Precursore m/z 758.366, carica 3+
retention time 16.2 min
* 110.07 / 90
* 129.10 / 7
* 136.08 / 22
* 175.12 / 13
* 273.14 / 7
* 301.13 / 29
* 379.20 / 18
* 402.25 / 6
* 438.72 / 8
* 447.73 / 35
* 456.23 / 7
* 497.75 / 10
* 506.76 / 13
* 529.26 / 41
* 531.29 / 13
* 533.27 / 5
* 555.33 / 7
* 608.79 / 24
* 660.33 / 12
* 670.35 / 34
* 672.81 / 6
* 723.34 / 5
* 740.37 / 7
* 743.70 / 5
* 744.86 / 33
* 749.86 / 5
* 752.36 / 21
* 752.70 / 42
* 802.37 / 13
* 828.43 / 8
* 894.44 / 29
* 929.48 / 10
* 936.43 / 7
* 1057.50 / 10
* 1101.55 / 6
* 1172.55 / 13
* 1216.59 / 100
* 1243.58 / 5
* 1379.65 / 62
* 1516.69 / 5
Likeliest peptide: LGRVEDGTTTADYHPEEINR
Confidence: confident
Modifications: none
Elemental formula: C95H149N29O36
Calculated mass: 2272.0720 Da
Backbone bonds with an ion: 13 of 19
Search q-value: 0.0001
Measured neutral mass: 2272.076 Da
Order not fixed by the main ion series: L1-E5, G7-T8, I18-N19
Peak annotations:
110.07	immonium H
136.08	immonium Y
175.12	y1
273.14	internal YH-CO
301.13	internal YH
379.20	y6^2
402.25	y3
438.72	y7-H2O^2
447.73	y7^2
456.23	b9-H2O^2
506.76	b10-H2O^2
529.26	y8^2
531.29	y4
555.33	b5
608.79	b12^2
660.33	y5
670.35	b6
672.81	y11^2
723.34	y12^2
752.36	precursor-H2O^3
752.70	precursor-NH3^3
802.37	y14^2
828.43	b8
894.44	y7
929.48	b9
936.43	b17^2
1057.50	y8
1101.55	b11
1172.55	y9
1216.59	b12
1243.58	y10
1379.65	b13
1516.69	b14

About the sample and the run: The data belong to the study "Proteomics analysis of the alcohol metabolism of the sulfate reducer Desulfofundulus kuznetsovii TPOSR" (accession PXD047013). Species of origin: Desulfofundulus sp. TPOSR. Digest: trypsin. MS/MS on Orbitrap Exploris 480, fragmentation by HCD.